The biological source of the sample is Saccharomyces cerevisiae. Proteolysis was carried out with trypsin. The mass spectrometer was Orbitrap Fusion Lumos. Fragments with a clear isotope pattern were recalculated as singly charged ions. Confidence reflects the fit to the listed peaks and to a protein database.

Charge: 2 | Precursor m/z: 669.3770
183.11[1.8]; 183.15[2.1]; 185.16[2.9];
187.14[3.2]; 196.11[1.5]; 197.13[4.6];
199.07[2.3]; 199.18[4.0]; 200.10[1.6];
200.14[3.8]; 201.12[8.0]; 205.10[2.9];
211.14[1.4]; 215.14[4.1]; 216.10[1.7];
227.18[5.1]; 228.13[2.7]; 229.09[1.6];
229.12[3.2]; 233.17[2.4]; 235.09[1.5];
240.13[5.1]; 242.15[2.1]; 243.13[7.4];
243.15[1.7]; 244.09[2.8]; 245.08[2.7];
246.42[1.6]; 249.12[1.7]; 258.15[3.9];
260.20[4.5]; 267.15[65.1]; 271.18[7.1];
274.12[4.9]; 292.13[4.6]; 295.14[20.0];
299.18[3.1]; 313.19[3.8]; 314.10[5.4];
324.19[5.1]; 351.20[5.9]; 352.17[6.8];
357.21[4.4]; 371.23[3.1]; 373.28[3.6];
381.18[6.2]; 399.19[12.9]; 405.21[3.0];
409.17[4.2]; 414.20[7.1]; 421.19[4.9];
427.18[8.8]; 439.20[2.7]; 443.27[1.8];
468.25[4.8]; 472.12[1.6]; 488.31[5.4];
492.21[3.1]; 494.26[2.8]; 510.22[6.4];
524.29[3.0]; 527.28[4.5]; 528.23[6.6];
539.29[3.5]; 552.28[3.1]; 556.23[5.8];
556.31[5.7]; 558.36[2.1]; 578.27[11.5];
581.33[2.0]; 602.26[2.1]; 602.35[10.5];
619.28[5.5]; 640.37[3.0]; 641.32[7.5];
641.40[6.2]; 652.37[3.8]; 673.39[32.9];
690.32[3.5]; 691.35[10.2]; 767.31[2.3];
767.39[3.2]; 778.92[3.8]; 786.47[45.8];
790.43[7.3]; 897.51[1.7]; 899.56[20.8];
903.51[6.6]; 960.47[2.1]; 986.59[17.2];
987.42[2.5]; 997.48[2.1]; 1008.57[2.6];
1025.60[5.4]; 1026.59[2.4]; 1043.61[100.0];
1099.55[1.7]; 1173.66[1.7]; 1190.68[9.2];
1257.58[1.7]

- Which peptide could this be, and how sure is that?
  FFGSLLANDILK - 0.99

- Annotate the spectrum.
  {"1043.61": "y10", "267.15": "a2", "786.47": "y7", "673.39": "y6", "899.56": "y8", "295.14": "b2", "986.59": "y9", "602.35": "y5", "1190.68": "y11", "201.12": "int. SL", "414.20": "int. LAND", "352.17": "b3", "488.31": "y4", "1025.60": "y10-18", "240.13": "int. GSL-18", "227.18": "int. LL", "274.12": "int. FGS-18", "421.19": "b4-18", "292.13": "int. FGS", "260.20": "y2", "199.18": "int. LL-28", "258.15": "int. GSL", "373.28": "y3", "229.12": "int. DI", "371.23": "int. GSLL", "552.28": "b5", "524.29": "a5", "405.21": "int. FGSL", "205.10": "int. FG", "439.20": "b4", "1026.59": "y10-17", "183.11": "int. SL-18", "1173.66": "y11-17"}